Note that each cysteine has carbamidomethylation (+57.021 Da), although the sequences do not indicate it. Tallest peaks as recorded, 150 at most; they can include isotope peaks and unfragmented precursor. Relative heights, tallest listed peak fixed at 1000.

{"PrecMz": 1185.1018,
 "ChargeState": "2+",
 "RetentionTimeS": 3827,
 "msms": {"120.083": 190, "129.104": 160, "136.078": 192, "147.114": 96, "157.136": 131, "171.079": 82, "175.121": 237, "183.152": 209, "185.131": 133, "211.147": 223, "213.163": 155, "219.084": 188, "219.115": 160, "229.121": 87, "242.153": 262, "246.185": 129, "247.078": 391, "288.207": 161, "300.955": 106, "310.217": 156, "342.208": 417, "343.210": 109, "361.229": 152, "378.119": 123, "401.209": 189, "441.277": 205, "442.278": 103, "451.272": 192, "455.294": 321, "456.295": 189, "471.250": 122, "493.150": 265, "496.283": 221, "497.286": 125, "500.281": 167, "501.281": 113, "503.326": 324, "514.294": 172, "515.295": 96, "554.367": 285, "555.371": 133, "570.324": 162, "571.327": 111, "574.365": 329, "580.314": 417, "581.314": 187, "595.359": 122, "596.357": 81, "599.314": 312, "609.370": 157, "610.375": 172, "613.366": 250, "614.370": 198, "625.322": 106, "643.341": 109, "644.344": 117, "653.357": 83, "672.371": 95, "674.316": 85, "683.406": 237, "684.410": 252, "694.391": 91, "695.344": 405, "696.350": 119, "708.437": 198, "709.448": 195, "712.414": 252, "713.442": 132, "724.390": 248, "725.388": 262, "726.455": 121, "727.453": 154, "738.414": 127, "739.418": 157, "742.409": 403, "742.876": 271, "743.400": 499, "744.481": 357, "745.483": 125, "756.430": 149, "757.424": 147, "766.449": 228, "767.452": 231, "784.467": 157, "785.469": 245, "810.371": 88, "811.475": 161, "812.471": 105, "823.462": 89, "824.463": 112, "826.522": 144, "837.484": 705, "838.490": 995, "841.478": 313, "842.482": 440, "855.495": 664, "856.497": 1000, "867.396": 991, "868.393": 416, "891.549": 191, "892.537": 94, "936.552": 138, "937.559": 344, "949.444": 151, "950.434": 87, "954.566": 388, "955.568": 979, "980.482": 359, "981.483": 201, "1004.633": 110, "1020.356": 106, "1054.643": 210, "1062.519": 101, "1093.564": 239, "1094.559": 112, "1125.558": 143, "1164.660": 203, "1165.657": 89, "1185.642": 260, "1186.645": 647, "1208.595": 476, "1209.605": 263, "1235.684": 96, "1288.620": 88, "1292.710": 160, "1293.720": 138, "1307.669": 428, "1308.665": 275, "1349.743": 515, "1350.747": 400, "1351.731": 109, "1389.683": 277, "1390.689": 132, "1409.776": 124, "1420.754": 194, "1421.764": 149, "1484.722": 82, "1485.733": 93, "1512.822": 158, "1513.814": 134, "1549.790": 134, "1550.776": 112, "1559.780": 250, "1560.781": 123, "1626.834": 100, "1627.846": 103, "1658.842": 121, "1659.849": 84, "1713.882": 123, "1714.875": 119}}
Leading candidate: ALGFSTDQEIVDLIGDN[+0.9840]EYLR - 99%
Share of listed intensity explained: 24%
Cleavages seen: 15 of 20
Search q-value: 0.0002
Protein match: DNA-directed RNA polymerase subunit beta (rpoB, A0A1D2JV75)
Residues: 198-218
Protein's organism: Brochothrix thermosphacta
Precursor neutral mass: 2368.189 Da
Residues whose order the peaks leave open: A1-L2, F4-Q8
What each peak is:
- immonium F, 120.08
- immonium Y, 136.08
- a2, 157.14
- y1, 175.12
- b2, 185.13
- b3, 242.15
- y2, 288.21
- internal EIV, 342.21
- internal EIV iso1, 343.21
- internal IVDL, 441.28
- internal IVDL iso1, 442.28
- y3, 451.27
- y4, 580.31
- y4 iso1, 581.31
- b7-H2O, 674.32
- y5, 695.34
- y5 iso1, 696.35
- y6, 810.37
- y7, 867.40
- y7 iso1, 868.39
- b9, 949.44
- y8, 980.48
- y8 iso1, 981.48
- b10, 1062.52
- y9, 1093.56
- y9 iso1, 1094.56
- y10, 1208.60
- y10 iso1, 1209.61
- y11, 1307.67
- y11 iso1, 1308.67
- y12, 1420.75
- y12 iso1, 1421.76
- y13, 1549.79

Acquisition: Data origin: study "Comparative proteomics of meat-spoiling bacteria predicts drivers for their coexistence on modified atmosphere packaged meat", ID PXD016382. Experimental condition: material: bacterial cells; medium: meat simulation medium; time: exponential growth phase. The protease used was trypsin. The mass spectrometer used was Q Exactive HF-X, with HCD as the fragmentation method.